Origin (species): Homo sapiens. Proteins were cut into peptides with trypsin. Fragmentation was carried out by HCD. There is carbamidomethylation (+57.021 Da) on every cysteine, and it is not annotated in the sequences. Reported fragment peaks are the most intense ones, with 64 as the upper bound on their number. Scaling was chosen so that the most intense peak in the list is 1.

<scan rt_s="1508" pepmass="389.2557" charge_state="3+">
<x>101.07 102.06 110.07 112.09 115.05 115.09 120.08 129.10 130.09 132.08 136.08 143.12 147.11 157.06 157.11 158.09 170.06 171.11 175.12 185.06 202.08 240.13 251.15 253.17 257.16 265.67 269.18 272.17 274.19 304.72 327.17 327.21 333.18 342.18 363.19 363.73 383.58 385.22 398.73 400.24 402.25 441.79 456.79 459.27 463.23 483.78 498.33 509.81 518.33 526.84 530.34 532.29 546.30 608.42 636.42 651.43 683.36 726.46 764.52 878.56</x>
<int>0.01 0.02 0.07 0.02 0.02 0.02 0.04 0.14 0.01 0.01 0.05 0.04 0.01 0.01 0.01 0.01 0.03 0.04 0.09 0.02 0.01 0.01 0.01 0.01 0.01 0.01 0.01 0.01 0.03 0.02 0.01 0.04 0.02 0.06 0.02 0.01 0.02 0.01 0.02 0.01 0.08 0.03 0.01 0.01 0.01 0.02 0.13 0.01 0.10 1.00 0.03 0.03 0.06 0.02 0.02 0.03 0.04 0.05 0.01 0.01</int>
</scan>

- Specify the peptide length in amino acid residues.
  10 amino acid residues.

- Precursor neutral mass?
  From (m/z − 1.00728) × 3 we get 1164.745 Da.

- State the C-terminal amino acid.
  R = arginine.

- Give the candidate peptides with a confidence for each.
  LGLRPVKQVR - secure, 99%

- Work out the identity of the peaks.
  526.84  y9++
498.33  y8++
518.33  y9-NH3++
175.12  y1
402.25  y3
726.46  y6
143.12  a2
171.11  b2
327.21  internal GLR
274.19  y2
530.34  y4
441.79  y7++
112.09  Imm-R-NH3
383.58  prec-NH3+++
608.42  a6
636.42  b6
158.09  y1-NH3
257.16  y2-NH3
265.67  y4++
269.18  b5++
764.52  b7
363.73  y6++
385.22  y3-NH3
101.07  Imm-Q
157.11  y1-H2O

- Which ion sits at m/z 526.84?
  The ion y9++ accounts for m/z 526.84: the last 9 residues (GLRPVKQVR), charge 2+.